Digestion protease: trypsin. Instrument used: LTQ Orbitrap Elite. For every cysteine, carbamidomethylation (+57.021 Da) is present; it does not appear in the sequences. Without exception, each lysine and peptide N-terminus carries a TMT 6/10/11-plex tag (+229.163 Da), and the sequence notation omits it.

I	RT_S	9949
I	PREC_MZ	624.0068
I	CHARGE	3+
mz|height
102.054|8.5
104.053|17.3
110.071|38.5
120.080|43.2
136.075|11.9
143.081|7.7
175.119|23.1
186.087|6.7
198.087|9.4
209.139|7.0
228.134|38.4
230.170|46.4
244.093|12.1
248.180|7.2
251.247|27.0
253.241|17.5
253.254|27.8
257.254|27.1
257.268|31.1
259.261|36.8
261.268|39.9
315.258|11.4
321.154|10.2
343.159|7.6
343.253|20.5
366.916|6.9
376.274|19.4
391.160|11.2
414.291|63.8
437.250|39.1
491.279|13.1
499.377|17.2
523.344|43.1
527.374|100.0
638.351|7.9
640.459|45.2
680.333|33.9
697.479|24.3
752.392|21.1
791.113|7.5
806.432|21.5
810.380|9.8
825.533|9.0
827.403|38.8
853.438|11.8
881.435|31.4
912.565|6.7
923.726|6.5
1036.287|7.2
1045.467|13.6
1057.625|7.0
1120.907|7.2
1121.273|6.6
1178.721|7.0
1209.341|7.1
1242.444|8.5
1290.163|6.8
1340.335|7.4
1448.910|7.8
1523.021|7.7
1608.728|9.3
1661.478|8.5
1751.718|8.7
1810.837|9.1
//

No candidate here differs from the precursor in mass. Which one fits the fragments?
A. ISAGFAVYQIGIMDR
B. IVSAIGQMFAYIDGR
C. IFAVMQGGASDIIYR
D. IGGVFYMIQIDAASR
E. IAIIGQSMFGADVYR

Option E.

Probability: 0.99
Peak annotations: Imm-M 104.053 | Imm-F 120.080 | Imm-Y 136.075 | y1 175.119 | internal GQ 186.087 | tag ion 230.170 | internal GAD 244.093 | a1 315.258 | y2-NH3 321.154 | internal GADV 343.159 | b1 343.253 | internal FGAD 391.160 | b2 414.291 | y3 437.250 | a3 499.377 | b3 527.374 | b4 640.459 | y6 680.333 | b5 697.479 | y7-NH3 810.380 | b6 825.533 | y7 827.403 | b7 912.565 | y9 1045.467